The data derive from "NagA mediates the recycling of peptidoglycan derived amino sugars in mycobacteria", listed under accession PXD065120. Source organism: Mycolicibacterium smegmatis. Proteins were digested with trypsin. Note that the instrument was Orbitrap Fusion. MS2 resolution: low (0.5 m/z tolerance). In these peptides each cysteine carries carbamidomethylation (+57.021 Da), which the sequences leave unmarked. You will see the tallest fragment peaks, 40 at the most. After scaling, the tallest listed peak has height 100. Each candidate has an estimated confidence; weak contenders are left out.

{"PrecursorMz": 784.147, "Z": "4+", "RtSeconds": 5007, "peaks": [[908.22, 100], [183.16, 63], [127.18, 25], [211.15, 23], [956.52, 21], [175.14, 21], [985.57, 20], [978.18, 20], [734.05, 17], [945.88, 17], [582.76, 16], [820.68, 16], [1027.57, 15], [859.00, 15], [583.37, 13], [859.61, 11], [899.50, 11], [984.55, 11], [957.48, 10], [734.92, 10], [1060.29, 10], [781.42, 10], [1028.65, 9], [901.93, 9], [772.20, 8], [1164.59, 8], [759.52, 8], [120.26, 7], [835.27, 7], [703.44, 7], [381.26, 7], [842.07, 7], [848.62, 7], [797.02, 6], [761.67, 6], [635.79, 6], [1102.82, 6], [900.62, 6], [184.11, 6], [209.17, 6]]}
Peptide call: AMPIFDALRPPGDVADGFVHAGPVGAGHYAK
Reliability: high
Close rivals: -
Modifications: none; Theoretical neutral mass: 3132.5604 Da; Bonds covered: 13 of 30; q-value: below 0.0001; Neutral mass: 3132.559 Da
Fragment matches: 120.26 imm F, 175.14 a2, 381.26 y3, 582.76 y12^2, 703.44 y7, 797.02 y24^3, 820.68 y25^3, 859.00 y26^3, 899.50 y9, 900.62 y9 13C, 908.22 y27^3, 945.88 y28^3, 956.52 y10, 957.48 y10 13C, 978.18 y29^3, 985.57 b19^2, 1027.57 y11, 1028.65 y11 13C, 1060.29 y22^2, 1164.59 y12